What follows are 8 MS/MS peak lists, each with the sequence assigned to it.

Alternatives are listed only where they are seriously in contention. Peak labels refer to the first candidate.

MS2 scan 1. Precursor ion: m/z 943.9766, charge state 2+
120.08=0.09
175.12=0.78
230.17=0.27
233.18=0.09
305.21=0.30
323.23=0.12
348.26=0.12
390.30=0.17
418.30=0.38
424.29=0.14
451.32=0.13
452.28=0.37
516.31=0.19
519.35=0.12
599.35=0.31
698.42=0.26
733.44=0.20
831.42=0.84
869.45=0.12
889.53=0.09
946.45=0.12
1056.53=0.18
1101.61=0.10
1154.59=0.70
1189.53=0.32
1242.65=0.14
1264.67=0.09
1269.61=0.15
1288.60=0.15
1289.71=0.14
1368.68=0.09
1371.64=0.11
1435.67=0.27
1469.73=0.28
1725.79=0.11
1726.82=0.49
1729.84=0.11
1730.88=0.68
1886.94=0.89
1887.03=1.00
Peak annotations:
175.12: y1
516.31: y4
831.42: y7
946.45: y8
1189.53: y11
1288.60: y12
1435.67: y13
452.28: b1
599.35: b2
698.42: b3
1056.53: b7
1371.64: b10
424.29: a1
1886.94: precursor
120.08: immonium F
305.21: cleaved tag
Proposed peptides:
  (tmtpro)-FFVGGEDGEELLDR (prob. 99%)
Elemental formula: C78[13C]7H128N18[15N]2O28
Calculated mass: 1885.9382 Da
Intensity explained: 47%
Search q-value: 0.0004
Protein's organism: Python bivittatus
Measured neutral mass: 1885.939 Da

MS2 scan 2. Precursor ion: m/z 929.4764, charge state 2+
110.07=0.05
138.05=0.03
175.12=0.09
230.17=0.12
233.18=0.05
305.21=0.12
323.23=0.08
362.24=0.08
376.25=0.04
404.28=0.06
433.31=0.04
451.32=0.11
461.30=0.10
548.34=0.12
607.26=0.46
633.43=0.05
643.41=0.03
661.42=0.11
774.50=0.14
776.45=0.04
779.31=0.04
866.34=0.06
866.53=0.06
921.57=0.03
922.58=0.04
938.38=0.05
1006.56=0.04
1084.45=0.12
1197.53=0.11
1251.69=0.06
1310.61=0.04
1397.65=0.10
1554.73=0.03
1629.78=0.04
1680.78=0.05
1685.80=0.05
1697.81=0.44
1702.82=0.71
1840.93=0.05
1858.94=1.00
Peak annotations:
175.12: y1
607.26: y6
779.31: y8
866.34: y9
1084.45: y11
1197.53: y12
1310.61: y13
1397.65: y14
362.24: b1
461.30: b2
548.34: b3
661.42: b4
774.50: b5
921.57: b6
1251.69: b10
643.41: b4-H2O
433.31: a2
633.43: a4
305.21: cleaved tag
Proposed peptides:
  (tmtpro)-GVSILFASGDSGAGC(cam)R (prob. 99%)
Elemental formula: C72[13C]7H129N21[15N]2O26S
Calculated mass: 1856.9375 Da
Intensity explained: 38%
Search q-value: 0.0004
Protein's organism: Python bivittatus
Measured neutral mass: 1856.938 Da

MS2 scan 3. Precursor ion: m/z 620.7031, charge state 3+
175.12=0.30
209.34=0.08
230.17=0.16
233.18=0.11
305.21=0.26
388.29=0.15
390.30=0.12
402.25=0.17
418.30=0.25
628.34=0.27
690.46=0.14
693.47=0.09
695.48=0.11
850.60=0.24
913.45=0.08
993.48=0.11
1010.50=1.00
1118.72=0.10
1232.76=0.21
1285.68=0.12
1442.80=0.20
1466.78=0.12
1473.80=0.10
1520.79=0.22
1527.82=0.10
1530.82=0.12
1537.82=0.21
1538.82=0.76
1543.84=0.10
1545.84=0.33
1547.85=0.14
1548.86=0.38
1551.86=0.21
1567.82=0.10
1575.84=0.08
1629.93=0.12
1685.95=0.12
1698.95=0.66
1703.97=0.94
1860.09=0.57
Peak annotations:
175.12: y1
402.25: y3
628.34: y5
913.45: y8
1010.50: y9
1442.80: y10
418.30: b1
850.60: b2
1118.72: b5
1232.76: b6
993.48: y9-NH3
390.30: a1
1860.09: precursor
305.21: cleaved tag
Proposed peptides:
  (tmtpro)-LK(tmtpro)PGNNPENIR (prob. 99%)
Elemental formula: C69[13C]14H140N20[15N]4O23
Calculated mass: 1859.0874 Da
Intensity explained: 40%
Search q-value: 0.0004
Protein's organism: Python bivittatus
Measured neutral mass: 1859.087 Da

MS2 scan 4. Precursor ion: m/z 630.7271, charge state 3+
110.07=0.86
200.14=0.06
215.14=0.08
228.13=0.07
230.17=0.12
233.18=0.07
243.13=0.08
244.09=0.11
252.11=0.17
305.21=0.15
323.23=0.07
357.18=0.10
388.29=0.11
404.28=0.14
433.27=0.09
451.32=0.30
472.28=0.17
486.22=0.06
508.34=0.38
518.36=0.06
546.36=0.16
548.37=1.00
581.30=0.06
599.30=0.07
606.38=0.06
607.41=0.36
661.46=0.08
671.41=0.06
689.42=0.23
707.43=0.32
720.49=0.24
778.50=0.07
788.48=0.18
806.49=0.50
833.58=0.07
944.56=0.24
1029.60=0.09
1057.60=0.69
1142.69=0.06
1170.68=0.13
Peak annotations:
451.32: y1
508.34: y2
607.41: y3
720.49: y4
833.58: y5
404.28: b1
606.38: b3
707.43: b4
806.49: b5
472.28: b6++
1057.60: b7
1170.68: b8
689.42: b4-H2O
788.48: b5-H2O
778.50: a5
1029.60: a7
1142.69: a8
200.14: int(NI-CO)
228.13: int(NI)
252.11: int(HN)
110.07: immonium H
305.21: cleaved tag
Proposed peptides:
  (tmtpro)-VTTTVHNIIVGK(tmtpro) (prob. 99%)
Elemental formula: C73[13C]14H150N18[15N]4O23
Calculated mass: 1889.1595 Da
Intensity explained: 67%
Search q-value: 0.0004
Protein's organism: Python bivittatus
Measured neutral mass: 1889.159 Da

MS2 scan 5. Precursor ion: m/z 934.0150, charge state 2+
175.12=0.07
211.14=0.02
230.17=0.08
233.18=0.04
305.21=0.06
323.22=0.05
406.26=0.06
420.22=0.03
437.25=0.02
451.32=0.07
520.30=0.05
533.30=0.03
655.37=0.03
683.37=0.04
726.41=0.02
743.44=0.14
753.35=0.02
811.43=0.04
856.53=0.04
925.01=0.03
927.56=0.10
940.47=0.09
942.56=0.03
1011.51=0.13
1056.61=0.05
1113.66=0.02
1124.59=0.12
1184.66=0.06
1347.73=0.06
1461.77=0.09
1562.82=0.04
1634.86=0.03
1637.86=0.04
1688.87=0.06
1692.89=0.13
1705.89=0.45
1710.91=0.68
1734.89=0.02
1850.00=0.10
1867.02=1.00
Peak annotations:
175.12: y1
420.22: y4
533.30: y5
743.44: y7
856.53: y8
927.56: y9
1056.61: y10
1184.66: y11
1347.73: y12
1461.77: y13
406.26: b1
520.30: b2
683.37: b3
811.43: b4
940.47: b5
1011.51: b6
1124.59: b7
726.41: y7-NH3
655.37: a3
925.01: precursor-H2O++
1867.02: precursor
305.21: cleaved tag
Proposed peptides:
  (tmtpro)-TNYQEALPILSSAR (prob. 99%)
Elemental formula: C76[13C]7H136N20[15N]2O26
Calculated mass: 1866.0172 Da
Intensity explained: 55%
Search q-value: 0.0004
Protein's organism: Python bivittatus
Measured neutral mass: 1866.015 Da

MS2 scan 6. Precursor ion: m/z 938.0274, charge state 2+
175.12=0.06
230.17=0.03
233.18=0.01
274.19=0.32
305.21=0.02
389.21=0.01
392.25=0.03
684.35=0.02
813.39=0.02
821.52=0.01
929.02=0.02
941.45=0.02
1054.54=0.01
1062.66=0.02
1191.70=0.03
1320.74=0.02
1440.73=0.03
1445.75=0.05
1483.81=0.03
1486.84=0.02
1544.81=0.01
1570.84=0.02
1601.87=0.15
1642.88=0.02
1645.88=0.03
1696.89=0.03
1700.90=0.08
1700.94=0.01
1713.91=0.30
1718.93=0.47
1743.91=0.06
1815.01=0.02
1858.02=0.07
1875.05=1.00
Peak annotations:
175.12: y1
274.19: y2
389.21: y3
821.52: y4
1062.66: y6
1191.70: y7
1320.74: y8
1483.81: y9
392.25: b1
684.35: b3
813.39: b4
941.45: b5
1054.54: b6
1486.84: b7
1601.87: b8
1700.94: b9
929.02: precursor-H2O++
1875.05: precursor
305.21: cleaved tag
Proposed peptides:
  (tmtpro)-SYEEQLK(tmtpro)DVR (prob. 99%)
Elemental formula: C70[13C]14H137N17[15N]4O26
Calculated mass: 1874.0395 Da
Intensity explained: 60%
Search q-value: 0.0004
Protein's organism: Python bivittatus
Measured neutral mass: 1874.040 Da

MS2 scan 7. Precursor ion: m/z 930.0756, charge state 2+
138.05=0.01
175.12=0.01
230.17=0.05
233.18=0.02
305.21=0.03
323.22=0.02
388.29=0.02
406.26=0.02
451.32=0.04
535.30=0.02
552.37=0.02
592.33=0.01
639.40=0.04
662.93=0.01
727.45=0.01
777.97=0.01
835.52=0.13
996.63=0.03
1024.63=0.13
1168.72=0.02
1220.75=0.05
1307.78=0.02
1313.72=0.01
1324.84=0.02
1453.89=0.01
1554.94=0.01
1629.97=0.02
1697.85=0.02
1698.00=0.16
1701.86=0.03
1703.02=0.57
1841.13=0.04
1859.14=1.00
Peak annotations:
451.32: y1
552.37: y2
639.40: y3
835.52: y5
1324.84: y7
662.93: y7++
1453.89: y8
727.45: y8++
406.26: b1
535.30: b2
592.33: b3
1024.63: b4
1220.75: b6
1307.78: b7
996.63: a4
1859.14: precursor
305.21: cleaved tag
Proposed peptides:
  (tmtpro)-TEGK(tmtpro)PVSTK(tmtpro) (prob. 99%)
Elemental formula: C64[13C]21H146N14[15N]6O24
Calculated mass: 1858.1345 Da
Intensity explained: 61%
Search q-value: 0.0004
Protein's organism: Python bivittatus
Measured neutral mass: 1858.137 Da

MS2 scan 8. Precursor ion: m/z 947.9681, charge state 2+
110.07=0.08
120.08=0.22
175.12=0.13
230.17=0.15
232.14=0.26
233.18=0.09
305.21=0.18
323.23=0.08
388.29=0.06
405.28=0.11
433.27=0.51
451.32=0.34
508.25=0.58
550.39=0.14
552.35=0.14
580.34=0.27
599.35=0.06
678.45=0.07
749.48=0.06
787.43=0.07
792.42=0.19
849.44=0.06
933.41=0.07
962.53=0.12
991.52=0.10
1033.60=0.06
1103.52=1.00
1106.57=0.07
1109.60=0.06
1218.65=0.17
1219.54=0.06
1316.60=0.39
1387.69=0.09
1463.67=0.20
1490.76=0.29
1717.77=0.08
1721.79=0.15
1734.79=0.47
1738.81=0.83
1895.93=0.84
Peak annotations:
175.12: y1
232.14: y2
508.25: y4
933.41: y7
1103.52: y9
433.27: b1
580.34: b2
792.42: b4
849.44: b5
962.53: b6
1109.60: b7
1387.69: b9
405.28: a1
552.35: a2
120.08: immonium F
305.21: cleaved tag
Proposed peptides:
  (tmtpro)-QFPDGLFYDFEGR (prob. 99%)
Elemental formula: C83[13C]7H124N18[15N]2O25
Calculated mass: 1893.9222 Da
Intensity explained: 45%
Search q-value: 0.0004
Protein's organism: Python bivittatus
Measured neutral mass: 1893.922 Da

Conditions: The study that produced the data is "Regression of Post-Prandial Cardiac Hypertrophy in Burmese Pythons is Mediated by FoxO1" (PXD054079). The biological source of the sample is Python bivittatus. Enzyme: trypsin. The mass spectrometer was Q Exactive HF-X. Where isotope peaks gave a fragment's charge, it was converted to its singly charged m/z.